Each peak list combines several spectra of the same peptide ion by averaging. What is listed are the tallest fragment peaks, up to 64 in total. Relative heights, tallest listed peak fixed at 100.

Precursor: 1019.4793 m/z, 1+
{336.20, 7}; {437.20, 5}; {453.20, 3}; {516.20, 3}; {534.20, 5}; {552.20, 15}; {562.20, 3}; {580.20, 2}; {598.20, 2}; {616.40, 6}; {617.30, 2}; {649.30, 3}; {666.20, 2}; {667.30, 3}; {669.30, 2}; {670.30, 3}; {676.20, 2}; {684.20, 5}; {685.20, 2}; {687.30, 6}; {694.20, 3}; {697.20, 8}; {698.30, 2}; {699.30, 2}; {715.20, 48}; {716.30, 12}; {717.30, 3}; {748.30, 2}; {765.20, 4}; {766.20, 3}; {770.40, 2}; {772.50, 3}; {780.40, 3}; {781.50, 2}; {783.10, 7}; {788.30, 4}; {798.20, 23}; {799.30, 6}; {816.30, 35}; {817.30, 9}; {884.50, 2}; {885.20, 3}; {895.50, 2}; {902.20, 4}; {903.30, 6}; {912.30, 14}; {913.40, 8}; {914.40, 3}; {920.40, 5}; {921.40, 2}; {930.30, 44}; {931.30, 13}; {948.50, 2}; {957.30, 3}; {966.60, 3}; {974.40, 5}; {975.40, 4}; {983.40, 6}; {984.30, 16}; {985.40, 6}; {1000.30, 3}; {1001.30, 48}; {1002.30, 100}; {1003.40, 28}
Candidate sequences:
1. VHVTDYTNA 99%
Formula: C44H66N12O16 | Calculated monoisotopic mass: 1018.4720 Da | Cleavages seen: 4 of 8 | Protein: Glycerol kinase (glpK, P0A6F3) | Taxon: Escherichia coli
What each peak is: b5 (552.20) | b6 (715.20) | b6 isotope (716.30) | b7-H2O (798.20) | b7-H2O isotope (799.30) | b7 (816.30) | b7 isotope (817.30) | b8-H2O (912.30) | b8-H2O isotope (913.40) | b8 (930.30) | b8 isotope (931.30) | parent-H2O (1001.30) | parent-NH3 (1002.30)

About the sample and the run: The specimen is from Escherichia coli. The experiment used CID for fragmentation. The fragment scans are low resolution (about ±0.5 m/z).